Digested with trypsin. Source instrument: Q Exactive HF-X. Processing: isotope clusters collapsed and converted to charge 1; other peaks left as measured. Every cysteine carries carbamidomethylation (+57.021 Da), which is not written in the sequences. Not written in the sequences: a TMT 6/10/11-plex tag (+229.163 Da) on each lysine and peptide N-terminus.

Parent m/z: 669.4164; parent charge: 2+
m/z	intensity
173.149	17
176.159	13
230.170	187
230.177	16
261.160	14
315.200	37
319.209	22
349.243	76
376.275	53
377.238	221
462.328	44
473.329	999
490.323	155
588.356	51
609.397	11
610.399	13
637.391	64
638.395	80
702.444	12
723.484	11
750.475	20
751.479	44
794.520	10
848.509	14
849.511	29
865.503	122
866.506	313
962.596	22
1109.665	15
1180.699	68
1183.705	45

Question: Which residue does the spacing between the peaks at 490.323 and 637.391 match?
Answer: A residue mass of 147.068, that of phenylalanine (F), matches the observed gap of 147.068.

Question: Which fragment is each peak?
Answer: {"473.329": "y2", "377.238": "b1", "230.170": "whole tag", "490.323": "b2", "865.503": "b5", "349.243": "a1", "637.391": "b3", "376.275": "y1", "588.356": "y3", "462.328": "a2", "750.475": "b4", "848.509": "y5", "261.160": "internal IF", "609.397": "a3"}

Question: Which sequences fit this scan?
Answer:
#1 FIFIDPK [0.99]

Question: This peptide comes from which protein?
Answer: Alpha-2-macroglobulin-like protein 1 (A2ML1, A8K2U0), residues 1051 to 1057.

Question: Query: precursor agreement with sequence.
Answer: By calculation the m/z is 669.4153, which means an error of +1.6 ppm.